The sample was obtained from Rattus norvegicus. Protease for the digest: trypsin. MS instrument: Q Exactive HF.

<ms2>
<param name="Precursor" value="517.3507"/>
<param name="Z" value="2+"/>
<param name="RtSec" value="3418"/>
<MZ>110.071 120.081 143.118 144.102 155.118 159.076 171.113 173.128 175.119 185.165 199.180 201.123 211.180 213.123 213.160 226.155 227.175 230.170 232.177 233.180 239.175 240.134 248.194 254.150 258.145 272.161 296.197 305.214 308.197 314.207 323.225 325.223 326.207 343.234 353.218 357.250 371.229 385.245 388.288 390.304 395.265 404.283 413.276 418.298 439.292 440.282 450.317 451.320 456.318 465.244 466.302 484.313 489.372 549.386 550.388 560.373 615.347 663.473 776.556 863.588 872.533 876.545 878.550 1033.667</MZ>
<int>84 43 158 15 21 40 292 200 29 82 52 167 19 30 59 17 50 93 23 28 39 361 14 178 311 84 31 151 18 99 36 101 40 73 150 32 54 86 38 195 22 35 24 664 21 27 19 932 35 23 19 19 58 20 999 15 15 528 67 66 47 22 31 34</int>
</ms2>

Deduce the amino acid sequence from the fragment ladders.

Precursor: m/z 517.3507; charge: 2+; neutral mass: 1032.687 Da.

Take water plus a proton (19.018) as the start and read the y series from the C-terminus:
y1 451.320: +432.302 = K(+304.21)
y2 550.388: +99.068 = V
y3 663.473: +113.085 = L/I
y4 776.556: +113.083 = L/I
y5 863.588: +87.032 = S
Taking the last y ion from MH+ leaves 170.11 = a gap consistent with A + V, or G + L/I

b ladder as read from the N-terminus, with a proton (1.007) as the base:
b2 171.113: +170.106 = a gap consistent with A + V, or G + L/I
b3 258.145: +87.032 = S
b4 371.229: +113.084 = L/I
b5 484.313: +113.084 = L/I
Remaining mass between the last b ion and MH+ - H2O: 531.37 = a gap consistent with K(+304.21) + V

Sequence with mass gaps: {170.106}SLLVK(+304.21). Mass does not tell L from I, so L stands for either.

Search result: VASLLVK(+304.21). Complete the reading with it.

VA accounts for the 170.106 gap (calc. 170.106).
The whole peptide comes to 1032.687 Da, against 1032.687 measured.

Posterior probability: 0.98
Marked peaks:
143.12  a2
159.08  internal-AS
171.11  b2
173.13  internal-SL-CO
185.17  internal-LV-CO
199.18  internal-LL-CO
201.12  internal-SL
213.16  internal-LV
227.18  internal-LL
240.13  b3-H2O
254.15  internal-ASL-H2O
258.15  b3
272.16  internal-ASL
296.20  internal-SLL-H2O
305.21  whole tag
314.21  internal-SLL
343.23  a4
353.22  b4-H2O
371.23  b4
385.25  internal-ASLL
413.28  internal-SLLV
451.32  y1
456.32  a5
466.30  b5-H2O
484.31  b5
550.39  y2
663.47  y3
776.56  y4
863.59  y5